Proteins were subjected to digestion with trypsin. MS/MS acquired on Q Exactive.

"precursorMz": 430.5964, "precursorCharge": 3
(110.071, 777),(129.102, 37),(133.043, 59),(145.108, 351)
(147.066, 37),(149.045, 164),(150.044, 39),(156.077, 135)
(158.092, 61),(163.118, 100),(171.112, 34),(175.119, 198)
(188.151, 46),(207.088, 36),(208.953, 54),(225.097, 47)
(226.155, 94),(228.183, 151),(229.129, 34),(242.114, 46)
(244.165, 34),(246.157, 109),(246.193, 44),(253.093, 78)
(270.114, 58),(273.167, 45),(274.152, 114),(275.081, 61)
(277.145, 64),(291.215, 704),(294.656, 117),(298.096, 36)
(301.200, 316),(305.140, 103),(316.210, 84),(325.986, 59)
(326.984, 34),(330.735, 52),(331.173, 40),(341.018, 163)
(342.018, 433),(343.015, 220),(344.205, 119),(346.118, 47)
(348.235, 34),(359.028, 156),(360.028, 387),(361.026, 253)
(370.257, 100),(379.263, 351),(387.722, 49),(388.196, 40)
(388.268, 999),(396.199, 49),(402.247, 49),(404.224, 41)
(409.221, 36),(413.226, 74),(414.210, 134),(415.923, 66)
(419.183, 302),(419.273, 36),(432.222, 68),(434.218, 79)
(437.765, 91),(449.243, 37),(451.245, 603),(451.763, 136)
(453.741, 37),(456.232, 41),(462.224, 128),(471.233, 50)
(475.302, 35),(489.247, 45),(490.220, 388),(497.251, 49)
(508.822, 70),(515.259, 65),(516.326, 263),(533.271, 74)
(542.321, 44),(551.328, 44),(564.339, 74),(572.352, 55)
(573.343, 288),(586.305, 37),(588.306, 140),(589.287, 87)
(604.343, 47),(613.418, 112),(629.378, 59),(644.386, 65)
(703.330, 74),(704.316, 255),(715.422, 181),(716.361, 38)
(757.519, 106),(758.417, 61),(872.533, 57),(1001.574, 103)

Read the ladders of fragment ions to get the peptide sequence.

Precursor m/z = 430.5964, charge = 3+, neutral mass = 1288.767 Da.

Beginning at water plus a proton (19.018), read the y ions from the C-terminus:
y1 291.215: +272.197 = K(+144.10)
y2 388.268: +97.053 = P
y4 757.519: +369.251 = maybe K(+144.10) + P; order not shown
Subtracting the last y ion from MH+: 532.26 = a gap, not read here

The b ions, taken from the N-terminus, build up from a proton (1.007):
b1 274.152: +273.145 = E with the terminal +144.10
b2 331.173: +57.021 = G
b3 432.222: +101.049 = T
b4 533.271: +101.049 = T

From these steps alone: [iTRAQ4plex]-EGTT(369.251 Da)PK[iTRAQ4plex].

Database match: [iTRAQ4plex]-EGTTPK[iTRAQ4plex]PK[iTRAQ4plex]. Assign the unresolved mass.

- PK[iTRAQ4plex]: calculated 369.250, observed 369.251
The whole peptide comes to 1288.772 Da, against 1288.767 measured.

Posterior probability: 99%
Marked peaks:
y2	388.27
y1	291.22
tag ion	145.11
y4^2	379.26
b6^2	451.76
b3-H2O	414.21
b1	274.15
a1	246.16
y4	757.52
y2-H2O	370.26
b4	533.27
y7^2	508.82
b3	432.22
b4-H2O	515.26
int(TTPK[iTRAQ4plex])	572.35
y3^2	330.74
a3	404.22
b2	331.17